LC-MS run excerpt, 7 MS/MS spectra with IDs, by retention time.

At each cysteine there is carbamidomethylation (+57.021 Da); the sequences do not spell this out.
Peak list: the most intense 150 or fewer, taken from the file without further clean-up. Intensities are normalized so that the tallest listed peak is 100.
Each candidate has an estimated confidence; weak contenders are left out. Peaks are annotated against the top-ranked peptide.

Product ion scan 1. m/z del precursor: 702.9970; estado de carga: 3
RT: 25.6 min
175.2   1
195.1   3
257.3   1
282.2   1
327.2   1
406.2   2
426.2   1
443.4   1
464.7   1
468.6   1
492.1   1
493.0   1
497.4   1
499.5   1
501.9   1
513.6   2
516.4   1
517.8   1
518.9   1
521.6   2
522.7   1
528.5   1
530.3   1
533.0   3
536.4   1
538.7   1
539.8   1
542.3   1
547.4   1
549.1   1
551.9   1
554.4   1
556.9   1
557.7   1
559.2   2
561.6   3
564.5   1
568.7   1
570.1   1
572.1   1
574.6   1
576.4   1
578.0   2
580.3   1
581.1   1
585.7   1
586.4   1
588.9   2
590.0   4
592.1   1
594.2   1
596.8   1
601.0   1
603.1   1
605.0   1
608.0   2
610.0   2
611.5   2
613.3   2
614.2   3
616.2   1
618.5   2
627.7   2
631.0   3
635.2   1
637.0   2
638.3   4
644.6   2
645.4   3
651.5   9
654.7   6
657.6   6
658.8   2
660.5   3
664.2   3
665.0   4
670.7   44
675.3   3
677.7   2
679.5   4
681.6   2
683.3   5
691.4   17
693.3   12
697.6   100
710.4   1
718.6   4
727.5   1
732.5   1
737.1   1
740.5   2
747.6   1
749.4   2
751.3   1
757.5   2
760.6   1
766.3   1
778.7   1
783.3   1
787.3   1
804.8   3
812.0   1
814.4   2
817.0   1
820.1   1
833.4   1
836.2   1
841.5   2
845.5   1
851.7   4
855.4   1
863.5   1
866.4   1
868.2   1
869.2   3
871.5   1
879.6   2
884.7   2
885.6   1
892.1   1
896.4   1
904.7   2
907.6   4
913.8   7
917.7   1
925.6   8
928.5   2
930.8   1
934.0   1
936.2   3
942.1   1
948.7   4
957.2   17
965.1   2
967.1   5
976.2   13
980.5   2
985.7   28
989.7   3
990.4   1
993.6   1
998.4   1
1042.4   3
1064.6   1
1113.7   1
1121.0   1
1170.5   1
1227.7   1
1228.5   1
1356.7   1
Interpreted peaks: 841.5 [y16++] | 913.8 [y18++] | 957.2 [y19++] | 985.7 [y20++] | 195.1 [b2] | 718.6 [b15++] | 851.7 [b17++] | 967.1 [b20++] | 651.5 [y20-H2O+++]
Likeliest peptide: HGSGSGQSPSPSRGRHESGSR 99%
Precursor mass error: -0.4 ppm | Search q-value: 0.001 | Protein's organism: Homo sapiens | Order not fixed by the main ion series: G4-S5, G6-R15, H16-E17, S18-S20

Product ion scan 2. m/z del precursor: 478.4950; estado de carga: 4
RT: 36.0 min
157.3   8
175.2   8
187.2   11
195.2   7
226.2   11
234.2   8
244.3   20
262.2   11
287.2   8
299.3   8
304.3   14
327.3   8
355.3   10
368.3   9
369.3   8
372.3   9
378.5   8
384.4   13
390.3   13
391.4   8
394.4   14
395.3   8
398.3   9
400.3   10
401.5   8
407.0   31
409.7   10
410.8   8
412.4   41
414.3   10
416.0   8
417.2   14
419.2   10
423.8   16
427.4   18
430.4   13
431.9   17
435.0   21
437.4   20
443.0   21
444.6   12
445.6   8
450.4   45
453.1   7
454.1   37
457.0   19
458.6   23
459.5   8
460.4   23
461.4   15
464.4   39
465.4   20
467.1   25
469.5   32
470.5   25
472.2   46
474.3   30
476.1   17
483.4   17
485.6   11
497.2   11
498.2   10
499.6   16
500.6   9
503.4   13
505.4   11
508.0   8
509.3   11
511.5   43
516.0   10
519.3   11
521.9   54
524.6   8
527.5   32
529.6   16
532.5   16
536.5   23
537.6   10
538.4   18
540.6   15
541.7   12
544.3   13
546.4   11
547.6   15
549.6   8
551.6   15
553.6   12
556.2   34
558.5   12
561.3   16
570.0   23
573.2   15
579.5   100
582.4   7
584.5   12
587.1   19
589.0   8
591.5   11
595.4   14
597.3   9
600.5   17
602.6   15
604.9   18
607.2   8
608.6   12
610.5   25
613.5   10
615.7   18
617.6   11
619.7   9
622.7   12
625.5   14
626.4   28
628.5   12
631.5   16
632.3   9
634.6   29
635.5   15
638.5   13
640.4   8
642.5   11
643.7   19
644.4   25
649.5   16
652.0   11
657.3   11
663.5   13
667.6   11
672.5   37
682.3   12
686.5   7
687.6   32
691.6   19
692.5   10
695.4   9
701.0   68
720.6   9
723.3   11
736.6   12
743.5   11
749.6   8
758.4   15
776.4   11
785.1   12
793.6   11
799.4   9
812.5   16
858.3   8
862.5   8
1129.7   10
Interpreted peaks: 234.2 [y2] | 390.3 [y3] | 527.5 [y4] | 626.4 [y5] | 812.5 [y7] | 407.0 [y7++] | 464.4 [y8++] | 521.9 [y9++] | 579.5 [y10++] | 672.5 [y12++] | 701.0 [y13++] | 355.3 [b3] | 412.4 [b4] | 511.5 [b5] | 625.5 [b7] | 327.3 [a3] | 474.3 [precursor-H2O++++]
Likeliest peptide: KILGVGGEDDDGEVHRSK 99%
Precursor mass error: +0.8 ppm | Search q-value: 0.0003 | Protein's organism: Pogona vitticeps | Order not fixed by the main ion series: K1-L3, G12-E13, S17-K18

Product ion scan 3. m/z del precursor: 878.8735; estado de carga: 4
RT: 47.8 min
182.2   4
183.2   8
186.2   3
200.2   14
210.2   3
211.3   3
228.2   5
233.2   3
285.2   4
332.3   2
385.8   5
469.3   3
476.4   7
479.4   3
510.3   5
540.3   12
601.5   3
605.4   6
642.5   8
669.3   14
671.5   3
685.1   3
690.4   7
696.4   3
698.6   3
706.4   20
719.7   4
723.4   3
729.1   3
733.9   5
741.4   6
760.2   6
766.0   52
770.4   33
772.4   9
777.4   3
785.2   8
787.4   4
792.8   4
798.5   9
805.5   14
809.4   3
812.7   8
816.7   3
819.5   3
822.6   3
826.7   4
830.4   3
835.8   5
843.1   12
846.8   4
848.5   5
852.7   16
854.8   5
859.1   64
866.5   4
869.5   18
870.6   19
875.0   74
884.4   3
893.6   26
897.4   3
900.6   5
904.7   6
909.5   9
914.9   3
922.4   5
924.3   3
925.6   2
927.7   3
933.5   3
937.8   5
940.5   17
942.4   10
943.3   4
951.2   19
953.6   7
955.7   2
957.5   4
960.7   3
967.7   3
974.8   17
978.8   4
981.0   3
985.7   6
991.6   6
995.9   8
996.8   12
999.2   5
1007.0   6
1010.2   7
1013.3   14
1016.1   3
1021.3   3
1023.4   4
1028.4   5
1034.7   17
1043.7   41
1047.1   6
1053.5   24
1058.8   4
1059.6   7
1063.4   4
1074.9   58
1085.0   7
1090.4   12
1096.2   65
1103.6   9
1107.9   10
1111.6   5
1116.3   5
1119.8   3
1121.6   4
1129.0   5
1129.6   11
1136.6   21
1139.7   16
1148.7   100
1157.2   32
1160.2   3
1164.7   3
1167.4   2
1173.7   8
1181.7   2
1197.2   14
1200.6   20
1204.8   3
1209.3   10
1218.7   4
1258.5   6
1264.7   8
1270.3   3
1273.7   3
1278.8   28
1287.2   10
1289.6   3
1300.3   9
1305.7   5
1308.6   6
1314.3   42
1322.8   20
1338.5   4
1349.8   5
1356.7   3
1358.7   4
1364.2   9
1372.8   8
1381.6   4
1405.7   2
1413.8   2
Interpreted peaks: 469.3 [y3] | 540.3 [y4] | 669.3 [y5] | 770.4 [y6] | 869.5 [y7] | 940.5 [y8] | 1103.6 [y9] | 1200.6 [y10] | 1136.6 [y19++] | 1096.2 [y28+++] | 228.2 [b2] | 285.2 [b3] | 1356.7 [b12] | 1157.2 [b20++] | 1287.2 [b22++] | 1322.8 [b23++] | 200.2 [a2]
Likeliest peptide: QVGQDGCGYFEDRRPSANCDPYAVTEAM(+15.99)M(+15.99)R 90%
Precursor mass error: -0.0 ppm | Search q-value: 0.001 | Protein's organism: Pogona vitticeps | Order not fixed by the main ion series: Q1-V2, Q4-E11, R13-D20, M28-R30

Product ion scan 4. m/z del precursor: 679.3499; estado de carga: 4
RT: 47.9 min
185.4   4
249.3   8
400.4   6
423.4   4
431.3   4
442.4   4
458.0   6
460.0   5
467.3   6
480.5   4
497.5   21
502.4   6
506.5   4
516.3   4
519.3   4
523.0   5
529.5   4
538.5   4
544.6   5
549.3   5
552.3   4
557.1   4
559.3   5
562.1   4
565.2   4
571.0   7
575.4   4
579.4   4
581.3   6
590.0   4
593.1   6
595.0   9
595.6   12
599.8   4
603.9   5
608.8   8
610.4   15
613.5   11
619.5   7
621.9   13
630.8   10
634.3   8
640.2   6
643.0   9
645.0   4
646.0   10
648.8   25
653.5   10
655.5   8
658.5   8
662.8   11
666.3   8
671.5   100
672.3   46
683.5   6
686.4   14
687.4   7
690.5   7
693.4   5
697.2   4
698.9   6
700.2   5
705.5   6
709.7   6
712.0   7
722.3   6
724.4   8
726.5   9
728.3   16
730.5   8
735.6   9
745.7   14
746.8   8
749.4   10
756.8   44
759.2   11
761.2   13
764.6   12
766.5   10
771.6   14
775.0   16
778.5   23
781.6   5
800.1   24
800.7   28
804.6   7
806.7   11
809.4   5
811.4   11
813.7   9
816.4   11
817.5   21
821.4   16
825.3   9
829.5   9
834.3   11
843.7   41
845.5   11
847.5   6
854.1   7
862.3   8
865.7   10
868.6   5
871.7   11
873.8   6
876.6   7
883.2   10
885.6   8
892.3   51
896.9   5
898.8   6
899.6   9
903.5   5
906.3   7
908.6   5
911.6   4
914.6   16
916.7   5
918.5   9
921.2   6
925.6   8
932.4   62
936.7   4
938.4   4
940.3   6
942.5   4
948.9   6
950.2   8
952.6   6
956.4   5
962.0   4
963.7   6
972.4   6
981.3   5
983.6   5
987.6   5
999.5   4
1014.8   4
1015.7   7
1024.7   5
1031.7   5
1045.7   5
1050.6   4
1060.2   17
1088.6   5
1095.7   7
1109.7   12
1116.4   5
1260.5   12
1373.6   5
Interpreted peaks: 400.4 [y4] | 497.5 [y5] | 724.4 [y8] | 821.4 [y9] | 918.5 [y10] | 1031.7 [y11] | 671.5 [y14++] | 728.3 [y15++] | 756.8 [y16++] | 800.1 [y17++] | 843.7 [y18++] | 892.3 [y19++] | 502.4 [b5] | 686.4 [b7] | 817.5 [b8] | 932.4 [b9] | 1260.5 [b13] | 630.8 [b13++] | 1373.6 [b14] | 764.6 [b16++] | 1060.2 [b22++] | 1109.7 [b23++] | 883.2 [y19-H2O++]
Likeliest peptide: SGSRNPSMDPSSGLPGRLPPGAVPPGAR 99%
Precursor mass error: -0.5 ppm | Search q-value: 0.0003 | Protein's organism: Pogona vitticeps | Order not fixed by the main ion series: S1-N5, P6-S7, P15-G16, G21-A22, P25-R28

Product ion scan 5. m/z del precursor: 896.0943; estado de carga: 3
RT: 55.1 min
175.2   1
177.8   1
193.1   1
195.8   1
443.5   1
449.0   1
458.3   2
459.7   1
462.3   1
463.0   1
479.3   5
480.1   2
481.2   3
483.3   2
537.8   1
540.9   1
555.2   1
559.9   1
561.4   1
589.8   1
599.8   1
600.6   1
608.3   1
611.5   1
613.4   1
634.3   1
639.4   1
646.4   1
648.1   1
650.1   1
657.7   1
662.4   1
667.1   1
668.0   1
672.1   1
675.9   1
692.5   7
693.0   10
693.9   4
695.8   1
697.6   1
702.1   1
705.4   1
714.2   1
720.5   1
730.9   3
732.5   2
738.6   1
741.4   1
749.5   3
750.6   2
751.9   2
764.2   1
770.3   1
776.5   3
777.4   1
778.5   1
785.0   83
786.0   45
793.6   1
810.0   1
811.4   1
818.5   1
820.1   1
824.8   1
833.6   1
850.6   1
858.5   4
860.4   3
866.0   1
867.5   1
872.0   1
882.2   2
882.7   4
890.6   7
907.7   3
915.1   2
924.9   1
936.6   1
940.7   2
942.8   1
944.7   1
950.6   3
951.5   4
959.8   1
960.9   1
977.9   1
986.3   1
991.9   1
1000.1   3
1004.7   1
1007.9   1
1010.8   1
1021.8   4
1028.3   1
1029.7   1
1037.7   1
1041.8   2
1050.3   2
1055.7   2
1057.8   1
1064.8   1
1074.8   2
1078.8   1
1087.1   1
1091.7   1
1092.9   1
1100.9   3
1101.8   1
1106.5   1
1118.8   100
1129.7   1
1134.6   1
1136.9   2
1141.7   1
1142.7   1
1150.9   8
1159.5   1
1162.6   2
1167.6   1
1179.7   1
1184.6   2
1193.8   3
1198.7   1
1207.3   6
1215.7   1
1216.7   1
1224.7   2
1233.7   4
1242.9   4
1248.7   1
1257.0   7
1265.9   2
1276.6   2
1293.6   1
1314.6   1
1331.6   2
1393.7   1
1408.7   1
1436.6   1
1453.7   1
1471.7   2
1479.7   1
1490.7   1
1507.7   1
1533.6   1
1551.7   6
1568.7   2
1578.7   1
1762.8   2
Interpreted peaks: 858.5 [y8] | 1118.8 [y10] | 1762.8 [y16] | 692.5 [y18+++] | 730.9 [y19+++] | 1568.7 [b13] | 785.0 [b13++] | 915.1 [b15++] | 950.6 [b16++] | 1000.1 [b17++] | 1150.9 [b20++] | 1207.3 [b21++] | 1257.0 [b22++] | 1100.9 [y10-H2O] | 1224.7 [y21-H2O++] | 479.3 [b4-H2O] | 907.7 [b7-NH3] | 1276.6 [b11-NH3] | 1551.7 [b13-NH3] | 1101.8 [y10-H2O M+1]
Likeliest peptide: GYFEDRRPSANCDPYAVTEALVR 99%
Precursor mass error: +0.2 ppm | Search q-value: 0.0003 | Protein's organism: Pogona vitticeps | Order not fixed by the main ion series: G1-E4, P8-D13, P14-Y15, T18-A20

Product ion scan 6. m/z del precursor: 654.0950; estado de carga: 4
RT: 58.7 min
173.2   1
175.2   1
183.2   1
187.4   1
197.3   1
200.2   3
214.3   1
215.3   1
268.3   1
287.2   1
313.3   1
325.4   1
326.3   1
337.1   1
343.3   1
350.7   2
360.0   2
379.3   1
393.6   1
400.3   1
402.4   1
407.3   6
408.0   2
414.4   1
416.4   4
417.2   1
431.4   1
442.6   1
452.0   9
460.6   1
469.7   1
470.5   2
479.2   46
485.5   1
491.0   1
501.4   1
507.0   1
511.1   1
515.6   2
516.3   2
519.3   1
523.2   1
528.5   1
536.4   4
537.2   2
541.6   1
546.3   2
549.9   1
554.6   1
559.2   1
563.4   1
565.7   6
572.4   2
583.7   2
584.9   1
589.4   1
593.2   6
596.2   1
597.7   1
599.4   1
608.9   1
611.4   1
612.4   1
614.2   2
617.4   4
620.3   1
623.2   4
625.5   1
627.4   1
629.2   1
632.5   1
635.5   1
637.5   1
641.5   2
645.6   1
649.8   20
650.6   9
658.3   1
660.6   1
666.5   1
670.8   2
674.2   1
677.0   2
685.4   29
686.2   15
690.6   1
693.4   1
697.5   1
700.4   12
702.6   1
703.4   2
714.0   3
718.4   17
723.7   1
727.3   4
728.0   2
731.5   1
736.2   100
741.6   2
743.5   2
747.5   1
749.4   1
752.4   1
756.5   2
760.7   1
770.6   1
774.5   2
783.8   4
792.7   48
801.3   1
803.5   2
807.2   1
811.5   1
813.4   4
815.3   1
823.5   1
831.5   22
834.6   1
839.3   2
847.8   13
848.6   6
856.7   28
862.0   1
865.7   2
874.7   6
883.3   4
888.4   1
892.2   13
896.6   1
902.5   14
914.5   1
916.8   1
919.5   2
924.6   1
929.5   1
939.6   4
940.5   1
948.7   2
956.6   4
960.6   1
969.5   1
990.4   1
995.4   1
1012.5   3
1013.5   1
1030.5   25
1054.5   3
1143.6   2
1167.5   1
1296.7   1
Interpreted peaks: 956.6 [y8] | 479.2 [y8++] | 536.4 [y9++] | 736.2 [y13++] | 792.7 [y14++] | 856.7 [y15++] | 892.2 [y16++] | 200.2 [b2] | 617.4 [b6] | 718.4 [b7] | 831.5 [b8] | 902.5 [b9] | 452.0 [b9++] | 1030.5 [b10] | 1143.6 [b11] | 572.4 [b11++] | 1054.5 [y9-NH3] | 700.4 [b7-H2O] | 813.4 [b8-H2O] | 1012.5 [b10-H2O] | 685.4 [y12++ or y5-H2O] | 847.8 [y15-H2O++ or y15-NH3++] | 1013.5 [b10-H2O M+1]
Likeliest peptide: KACADATLAQITANIDPVGRIQMR 99%
Precursor mass error: -0.7 ppm | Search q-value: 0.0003 | Protein's organism: Pogona vitticeps | Order not fixed by the main ion series: K1-A2, C3-A6, T12-I15, P17-R24

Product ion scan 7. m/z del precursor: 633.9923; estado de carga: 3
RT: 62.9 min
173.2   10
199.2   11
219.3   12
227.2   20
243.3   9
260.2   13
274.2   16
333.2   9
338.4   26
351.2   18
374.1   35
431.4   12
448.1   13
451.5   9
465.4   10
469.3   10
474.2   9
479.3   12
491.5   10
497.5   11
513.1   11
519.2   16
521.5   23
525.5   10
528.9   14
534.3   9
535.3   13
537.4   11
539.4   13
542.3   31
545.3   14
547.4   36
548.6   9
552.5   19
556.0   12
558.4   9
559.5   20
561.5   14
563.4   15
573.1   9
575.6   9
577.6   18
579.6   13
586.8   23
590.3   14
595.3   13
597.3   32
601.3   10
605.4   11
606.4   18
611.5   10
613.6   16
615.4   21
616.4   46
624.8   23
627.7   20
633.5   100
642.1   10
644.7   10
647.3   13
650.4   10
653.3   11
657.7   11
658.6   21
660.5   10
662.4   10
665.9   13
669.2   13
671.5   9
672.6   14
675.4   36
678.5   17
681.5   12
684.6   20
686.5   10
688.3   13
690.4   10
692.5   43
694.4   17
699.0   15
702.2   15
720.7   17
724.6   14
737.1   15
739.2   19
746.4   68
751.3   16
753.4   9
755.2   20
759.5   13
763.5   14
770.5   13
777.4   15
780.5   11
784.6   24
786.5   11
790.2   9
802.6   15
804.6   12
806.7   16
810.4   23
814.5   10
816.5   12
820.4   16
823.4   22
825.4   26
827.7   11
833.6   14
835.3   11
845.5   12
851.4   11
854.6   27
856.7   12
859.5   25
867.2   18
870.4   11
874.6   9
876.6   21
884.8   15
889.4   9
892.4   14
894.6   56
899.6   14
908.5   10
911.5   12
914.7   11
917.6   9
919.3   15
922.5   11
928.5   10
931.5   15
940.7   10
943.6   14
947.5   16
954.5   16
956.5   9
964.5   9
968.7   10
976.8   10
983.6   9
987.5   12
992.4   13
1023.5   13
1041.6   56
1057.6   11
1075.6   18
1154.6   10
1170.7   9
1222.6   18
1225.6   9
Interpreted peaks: 219.3 [y2] | 479.3 [y4] | 825.4 [y7] | 954.5 [y8] | 1041.6 [y9] | 521.5 [y9++] | 1154.6 [y10] | 1225.6 [y11] | 613.6 [y11++] | 351.2 [b3] | 547.4 [b5] | 675.4 [b6] | 338.4 [b6++] | 746.4 [b7] | 374.1 [b7++] | 859.5 [b8] | 1075.6 [b10] | 1222.6 [b11] | 333.2 [b3-H2O] | 548.6 [b5 M+1]
Likeliest peptide: HVNPVQALSEFKAMESI 99%
Precursor mass error: -0.5 ppm | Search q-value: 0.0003 | Protein's organism: Pogona vitticeps | Order not fixed by the main ion series: H1-N3, P4-V5, K12-A13, M14-E15, S16-I17

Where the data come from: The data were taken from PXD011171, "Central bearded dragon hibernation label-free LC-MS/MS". The sample under study is from Pogona vitticeps. The proteins underwent trypsin digestion. Instrument for these spectra: Orbitrap Fusion Lumos. Low-resolution MS/MS; allow 0.5 m/z on fragment masses.